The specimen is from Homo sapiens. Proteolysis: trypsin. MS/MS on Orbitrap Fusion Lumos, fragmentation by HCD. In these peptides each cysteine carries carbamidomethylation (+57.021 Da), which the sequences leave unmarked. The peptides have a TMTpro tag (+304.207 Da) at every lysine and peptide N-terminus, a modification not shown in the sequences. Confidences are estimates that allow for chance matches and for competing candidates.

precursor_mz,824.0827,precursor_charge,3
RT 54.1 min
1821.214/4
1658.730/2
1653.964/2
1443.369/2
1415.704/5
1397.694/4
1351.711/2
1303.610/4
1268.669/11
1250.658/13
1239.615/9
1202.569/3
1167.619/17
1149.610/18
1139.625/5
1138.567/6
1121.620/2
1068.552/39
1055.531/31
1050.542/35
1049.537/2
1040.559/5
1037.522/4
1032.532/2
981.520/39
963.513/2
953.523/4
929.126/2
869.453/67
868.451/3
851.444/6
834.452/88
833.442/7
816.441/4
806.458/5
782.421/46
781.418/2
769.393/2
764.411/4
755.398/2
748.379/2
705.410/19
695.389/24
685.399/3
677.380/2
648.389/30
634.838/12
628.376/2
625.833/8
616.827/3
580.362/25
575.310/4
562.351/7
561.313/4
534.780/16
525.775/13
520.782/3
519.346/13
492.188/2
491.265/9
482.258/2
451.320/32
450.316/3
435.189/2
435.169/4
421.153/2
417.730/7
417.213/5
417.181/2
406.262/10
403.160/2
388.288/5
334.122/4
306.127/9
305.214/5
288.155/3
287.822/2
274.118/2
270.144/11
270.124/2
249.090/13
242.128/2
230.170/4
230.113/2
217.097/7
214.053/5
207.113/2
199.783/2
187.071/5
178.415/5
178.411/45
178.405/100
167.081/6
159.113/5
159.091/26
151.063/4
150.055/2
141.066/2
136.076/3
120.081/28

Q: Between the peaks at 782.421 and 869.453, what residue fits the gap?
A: Gap 87.032: serine (S), residue mass 87.032.

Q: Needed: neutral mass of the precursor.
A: 2469.226 Da, obtained as 3 × (m/z − 1.00728).

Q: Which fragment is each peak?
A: 451.320 [y1 +K], 580.362 [y2 +E], 695.389 [y3 +D], 782.421 [y4 +S], 869.453 [y5 +S], 1055.531 [y6 +W], 1202.569 [y7 +M[+15.9949]], 1303.610 [y8 +T], 406.262 [b1 +T], 519.346 [b2 +L], 648.389 [b3 +E], 705.410 [b4 +G], 834.452 [b5 +E], 981.520 [b6 +F], 1068.552 [b7 +S], 1167.619 [b8 +V], 1268.669 [b9 +T], 1415.704 [b10 +M[+15.9949]], 562.351 [y2-H2O], 677.380 [y3-H2O], 764.411 [y4-H2O], 851.444 [y5-H2O], 1037.522 [y6-H2O], 1138.567 [y7-CH4SO], 1239.615 [y8-CH4SO], 816.441 [b5-H2O], 963.513 [b6-H2O], 1050.542 [b7-H2O], 1149.610 [b8-H2O], 1250.658 [b9-H2O], 1351.711 [b10-CH4SO], 1397.694 [b10-H2O], 806.458 [a5], 953.523 [a6], 1040.559 [a7], 1139.625 [a8], 187.071 [EG internal], 249.090 [TM[+15.9949] internal], 270.144 [SVT-H2O internal], 274.118 [WS internal], 288.155 [SVT internal], 306.127 [M[+15.9949]W-CO internal], 334.122 [M[+15.9949]W internal], 421.153 [M[+15.9949]WS internal], 435.169 [TM[+15.9949]W internal], 435.189 [SVTM[+15.9949] internal], 120.081 [imm F], 159.091 [imm W], 305.214 [intact tag]

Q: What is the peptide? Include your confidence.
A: TLEGEFSVTM[+15.9949]WSSDEK
Confidence in the match: high

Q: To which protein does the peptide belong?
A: Transcriptional repressor protein YY1 (YY1, P25490), residues 214 to 229.

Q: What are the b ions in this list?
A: b1, b2, b3, b4, b5, b6, b7, b8, b9 and b10.